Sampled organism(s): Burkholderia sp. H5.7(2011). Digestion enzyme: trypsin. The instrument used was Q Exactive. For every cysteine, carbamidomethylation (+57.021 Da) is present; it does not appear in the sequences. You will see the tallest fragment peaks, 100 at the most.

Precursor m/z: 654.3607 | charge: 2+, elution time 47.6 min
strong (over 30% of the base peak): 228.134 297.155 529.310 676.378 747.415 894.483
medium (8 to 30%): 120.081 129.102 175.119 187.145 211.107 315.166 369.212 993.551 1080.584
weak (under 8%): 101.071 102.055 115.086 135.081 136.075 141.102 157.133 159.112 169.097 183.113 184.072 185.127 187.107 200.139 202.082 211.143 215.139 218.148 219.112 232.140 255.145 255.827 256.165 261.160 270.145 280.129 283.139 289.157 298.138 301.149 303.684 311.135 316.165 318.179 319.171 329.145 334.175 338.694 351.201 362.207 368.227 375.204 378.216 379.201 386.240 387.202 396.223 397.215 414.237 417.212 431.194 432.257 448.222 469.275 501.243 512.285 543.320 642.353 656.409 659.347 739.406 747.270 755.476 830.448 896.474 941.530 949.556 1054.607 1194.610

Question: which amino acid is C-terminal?
Arginine (R)

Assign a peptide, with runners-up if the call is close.
LNSVFAFPLSGR (almost certain, 99%)

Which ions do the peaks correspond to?
894.483 -> y8, 747.415 -> y7, 529.310 -> y5, 297.155 -> b3-H2O, 676.378 -> y6, 228.134 -> b2, 1080.584 -> y10, 315.166 -> b3, 993.551 -> y9, 120.081 -> imm(F), 211.107 -> b2-NH3, 175.119 -> y1, 512.285 -> y5-NH3, 202.082 -> internal NS, 316.165 -> internal AFP, 396.223 -> b4-H2O, 159.112 -> internal SV-CO, 283.139 -> internal NSV-H2O, 301.149 -> internal NSV, 386.240 -> a4, 200.139 -> a2, 319.171 -> y3, 334.175 -> internal SVF, 169.097 -> internal SV-H2O, 232.140 -> y2, 219.112 -> internal FA, 338.694 -> y6++, 187.107 -> internal SV, 298.138 -> b3-NH3, 414.237 -> b4, 184.072 -> internal NS-H2O, 432.257 -> y4, 318.179 -> internal VFA, 659.347 -> y6-NH3, 448.222 -> internal NSVF, 211.143 -> internal PL

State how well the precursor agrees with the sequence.
The deviation from the calculated m/z of 654.3590 is +2.7 ppm.

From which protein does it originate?
Putative glutamate--cysteine ligase 2 (ybdK, A0AA89CMV3, Burkholderia cepacia), residues 183 to 194 (other genes whose proteins hold it: 10).

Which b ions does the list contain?
b2, b3 and b4.